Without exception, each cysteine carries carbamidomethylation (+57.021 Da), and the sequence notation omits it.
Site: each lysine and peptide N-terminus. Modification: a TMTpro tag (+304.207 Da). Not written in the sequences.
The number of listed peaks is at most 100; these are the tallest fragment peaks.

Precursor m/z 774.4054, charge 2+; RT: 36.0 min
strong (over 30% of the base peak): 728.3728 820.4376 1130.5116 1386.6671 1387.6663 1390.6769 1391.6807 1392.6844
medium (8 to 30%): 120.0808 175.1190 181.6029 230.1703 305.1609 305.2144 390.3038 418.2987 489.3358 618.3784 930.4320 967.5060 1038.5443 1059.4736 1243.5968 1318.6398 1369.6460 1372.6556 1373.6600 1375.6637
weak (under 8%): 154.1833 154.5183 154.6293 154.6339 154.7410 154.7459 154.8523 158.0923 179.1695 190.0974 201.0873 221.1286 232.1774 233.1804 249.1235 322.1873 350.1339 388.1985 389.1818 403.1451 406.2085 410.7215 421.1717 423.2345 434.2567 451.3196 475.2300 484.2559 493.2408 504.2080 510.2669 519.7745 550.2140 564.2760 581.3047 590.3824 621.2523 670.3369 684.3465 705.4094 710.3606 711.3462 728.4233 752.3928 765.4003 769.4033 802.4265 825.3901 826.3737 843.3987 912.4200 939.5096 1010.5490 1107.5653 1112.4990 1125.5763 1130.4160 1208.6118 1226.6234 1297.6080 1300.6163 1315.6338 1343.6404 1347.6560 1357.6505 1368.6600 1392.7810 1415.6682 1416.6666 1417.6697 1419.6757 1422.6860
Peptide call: LAESDFASTFR 99%
Mods: only the fixed ones
Molecular formula: C63[13C]7H107N15[15N]2O22
Precursor mass error: +0.7 ppm
Bonds covered: 10 of 10
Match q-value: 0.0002
Protein: COP9 signalosome complex subunit 7a (Cops7a, Q9CZ04)
Position in protein: 55-65
Peptide ends: one end was not made by the enzyme
Stretches of unproven order: none
Annotated peaks: imm F (120.08) | y1-NH3 (158.09) | y1 (175.12) | int. AE (201.09) | int. TF-CO (221.13) | int. TF (249.12) | y2-NH3 (305.16) | whole tag (305.21) | y2 (322.19) | int. SDF (350.13) | a1 (390.30) | int. AESD (403.15) | y3-NH3 (406.21) | b1 (418.30) | int. SDFA (421.17) | y3 (423.23) | b2 (489.34) | y4-NH3 (493.24) | y4 (510.27) | y5-NH3 (564.28) | y5 (581.30) | a3 (590.38) | b3 (618.38) | b4 (705.41) | y6-H2O (710.36) | y6-NH3 (711.35) | y6 (728.37) | parent-H2O^2+ (765.40) | b5-H2O (802.43) | b5 (820.44) | y7-H2O (825.39) | y7-NH3 (826.37) | y7 (843.40) | y8-H2O (912.42) | y8 (930.43) | a6 (939.51) | b6 (967.51) | a7 (1010.55) | b7 (1038.54) | y9 (1059.47) | b8-H2O (1107.57) | y10-H2O (1112.50) | b8 (1125.58) | y10 (1130.51) | b9-H2O (1208.61) | b9 (1226.62)

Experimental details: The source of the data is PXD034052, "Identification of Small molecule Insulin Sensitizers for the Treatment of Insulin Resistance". The sample derives from Mus musculus. Recorded for this sample: multiplex: pooled TMTpro-16plex channels of mixed experimental conditions. The digesting enzyme was trypsin. The spectra come from Orbitrap Eclipse, and fragmentation was by HCD.